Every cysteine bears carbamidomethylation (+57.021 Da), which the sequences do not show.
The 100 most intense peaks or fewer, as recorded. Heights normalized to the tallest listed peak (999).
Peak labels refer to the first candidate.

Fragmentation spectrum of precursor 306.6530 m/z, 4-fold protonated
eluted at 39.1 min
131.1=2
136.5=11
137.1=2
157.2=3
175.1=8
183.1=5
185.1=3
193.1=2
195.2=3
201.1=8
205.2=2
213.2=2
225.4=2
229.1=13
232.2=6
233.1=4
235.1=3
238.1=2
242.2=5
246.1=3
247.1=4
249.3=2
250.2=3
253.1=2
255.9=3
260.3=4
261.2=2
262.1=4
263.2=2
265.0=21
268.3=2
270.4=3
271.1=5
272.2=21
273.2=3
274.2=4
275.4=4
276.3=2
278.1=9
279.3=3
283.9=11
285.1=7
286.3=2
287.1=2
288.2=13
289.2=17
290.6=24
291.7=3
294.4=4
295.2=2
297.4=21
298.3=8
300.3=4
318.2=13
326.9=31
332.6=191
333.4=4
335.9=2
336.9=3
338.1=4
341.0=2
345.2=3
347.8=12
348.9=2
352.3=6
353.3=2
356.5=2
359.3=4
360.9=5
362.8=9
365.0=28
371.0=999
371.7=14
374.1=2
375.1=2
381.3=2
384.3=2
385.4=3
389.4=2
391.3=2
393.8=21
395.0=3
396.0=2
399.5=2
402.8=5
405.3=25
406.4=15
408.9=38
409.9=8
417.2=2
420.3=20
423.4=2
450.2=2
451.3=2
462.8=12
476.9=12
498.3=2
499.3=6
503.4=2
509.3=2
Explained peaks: 272.2 is y2, 405.3 is y6^2, 332.6 is y7^3, 371.0 is y8^3
Top hit: IDWDREHPR, probability 98%
Formula: C53H78N18O16; Theoretical neutral mass: 1222.5843 Da; Mass error: -1.2 ppm; Share of listed intensity explained: 67%; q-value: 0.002; Species: Staphylococcus aureus

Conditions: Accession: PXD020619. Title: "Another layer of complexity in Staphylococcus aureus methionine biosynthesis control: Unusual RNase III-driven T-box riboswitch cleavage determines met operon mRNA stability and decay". The sample was taken from Staphylococcus aureus subsp. aureus str. Newman. Protein cleavage by trypsin. Fragmentation mode: CID. Low-resolution MS/MS; allow 0.5 m/z on fragment masses.